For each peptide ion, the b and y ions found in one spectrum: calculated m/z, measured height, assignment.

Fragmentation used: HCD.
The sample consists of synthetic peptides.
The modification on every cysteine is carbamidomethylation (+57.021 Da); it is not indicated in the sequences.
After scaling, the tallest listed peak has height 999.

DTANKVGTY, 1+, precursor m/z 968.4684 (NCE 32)
182.08 20 y1
217.08 215 b2
288.12 114 b3
402.16 379 b4
530.26 226 b5
567.31 200 y5
629.33 999 b6
681.36 43 y6
686.35 186 b7
787.39 83 b8
853.44 29 y8

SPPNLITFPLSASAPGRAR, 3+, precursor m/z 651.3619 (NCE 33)
175.12 33 y1
185.09 156 b2
278.67 6 y5 2+
282.14 20 b3
396.19 27 b4
436.74 6 y9 2+
509.27 46 b5
541.81 170 y11 2+
556.33 42 y5
615.34 105 y12 2+
622.36 369 b6
627.37 6 y6
665.86 365 y13 2+
714.40 22 y7
722.41 319 y14 2+
723.40 56 b7
778.95 149 y15 2+
785.44 13 y8
835.97 210 y16 2+
870.47 5 b8
872.47 22 y9
884.50 999 y17 2+
985.55 6 y10
1082.61 62 y11
1229.67 11 y12
1330.72 25 y13

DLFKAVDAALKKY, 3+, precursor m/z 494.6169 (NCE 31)
182.08 224 y1
219.64 6 y3 2+
229.12 559 b2
288.16 8 b5 2+
310.18 581 y2
311.70 351 y5 2+
337.70 22 b6 2+
347.22 999 y6 2+
376.19 94 b3
395.21 64 b7 2+
404.73 171 y7 2+
430.73 43 b8 2+
438.27 348 y3
454.27 78 y8 2+
466.25 6 b9 2+
489.78 274 y9 2+
504.28 61 b4
551.36 346 y4
553.83 446 y10 2+
575.32 197 b5
622.39 237 y5
627.37 799 y11 2+
650.88 62 b12 2+
674.39 110 b6
683.91 21 y12 2+
693.43 128 y6
789.41 310 b7
808.46 163 y7
860.45 92 b8
907.52 60 y8
931.49 51 b9
978.56 161 y9
1044.57 19 b10
1106.66 4 y10
1172.67 4 b11

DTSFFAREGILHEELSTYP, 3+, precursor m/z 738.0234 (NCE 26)
116.07 999 y1
217.08 18 b2
279.13 136 y2
687.84 26 b12 2+
752.36 74 b13 2+
816.89 152 b14 2+
873.43 350 b15 2+
916.94 199 b16 2+
967.47 334 b17 2+
1049.00 217 b18 2+
1049.02 217 y18 2+
1237.62 28 b11

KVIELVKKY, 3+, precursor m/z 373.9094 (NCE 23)
182.08 74 y1
219.64 17 y3 2+
228.17 33 b2
235.65 6 b4 2+
269.17 52 y4 2+
310.18 91 y2
325.72 267 y5 2+
341.25 38 b3
390.24 48 y6 2+
438.27 284 y3
446.78 512 y7 2+
469.82 49 b8 2+
496.31 999 y8 2+
537.34 166 y4
583.38 117 b5
650.42 106 y5
682.45 18 b6
779.47 157 y6
810.54 34 b7
892.55 23 y7

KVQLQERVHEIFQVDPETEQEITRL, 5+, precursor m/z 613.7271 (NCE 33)
132.10 430 y1
228.17 55 b2
288.20 164 y2
389.25 726 y3
454.26 94 b11 3+
502.33 744 y4
559.83 379 b9 2+
608.31 92 y10 2+
617.34 160 b15 3+
624.35 999 b10 2+
631.38 776 y5
680.89 616 b11 2+
754.42 500 b12 2+
759.44 592 y6
818.45 406 b13 2+
888.48 117 y7
925.50 373 b15 2+
989.53 96 y8

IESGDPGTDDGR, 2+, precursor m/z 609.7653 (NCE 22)
175.12 30 y1
232.14 49 y2
243.13 640 b2
330.17 62 b3
359.16 80 y7 2+
488.70 160 y10 2+
502.21 403 b5
553.22 108 y11 2+
620.26 42 y6
717.32 962 y7
832.34 74 y8
889.36 143 y9
976.40 999 y10
1105.44 78 y11

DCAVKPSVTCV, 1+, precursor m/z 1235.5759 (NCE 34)
276.06 199 b2
278.12 65 y2
347.10 999 b3
379.16 118 y3
446.17 227 b4
478.23 17 y4
565.27 11 y5
574.27 13 b5
662.32 433 y6
671.32 51 b6
758.35 28 b7
790.41 250 y7
857.42 45 b8
889.48 27 y8
958.47 16 b9
960.52 13 y9
1118.50 12 b10
1120.55 27 y10

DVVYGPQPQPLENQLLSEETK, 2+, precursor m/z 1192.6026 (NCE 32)
147.11 97 y1
215.10 914 b2
248.16 308 y2
314.17 896 b3
377.20 187 y3
477.23 115 b4
506.25 240 y4
534.26 169 b5
593.28 741 y5
700.87 134 y12 2+
706.36 368 y6
759.37 112 b7
764.90 23 y13 2+
813.42 230 y14 2+
819.45 219 y7
856.42 29 b8
925.98 92 y16 2+
947.50 96 y8
954.49 76 y17 2+
984.48 63 b9
1061.55 256 y9
1190.59 177 y10
1303.67 35 y11
1400.73 999 y12
1528.79 36 y13
1625.84 677 y14
1907.97 43 y17

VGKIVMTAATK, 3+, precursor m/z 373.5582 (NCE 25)
147.11 700 y1
157.10 88 b2
246.14 71 y5 2+
248.16 295 y2
285.19 119 b3
319.20 400 y3
365.22 68 b7 2+
390.23 621 y4
398.28 231 b4
491.28 999 y5
497.34 460 b5
510.30 358 y10 2+
622.32 421 y6
628.39 153 b6
721.39 328 y7
834.48 335 y8

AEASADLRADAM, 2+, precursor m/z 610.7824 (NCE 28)
150.06 197 y1
201.09 999 b2
221.10 135 y2
272.12 295 b3
336.12 11 y3
359.16 95 b4
430.19 36 b5
431.71 14 y8 2+
475.22 31 y9 2+
500.74 46 b10 2+
510.74 89 y10 2+
536.26 82 b11 2+
545.22 24 b6
563.26 118 y5
575.26 27 y11 2+
658.30 10 b7
676.34 270 y6
791.37 330 y7
814.41 41 b8
862.41 322 y8
885.44 21 b9
949.44 521 y9
1000.47 98 b10
1020.48 683 y10
1071.51 79 b11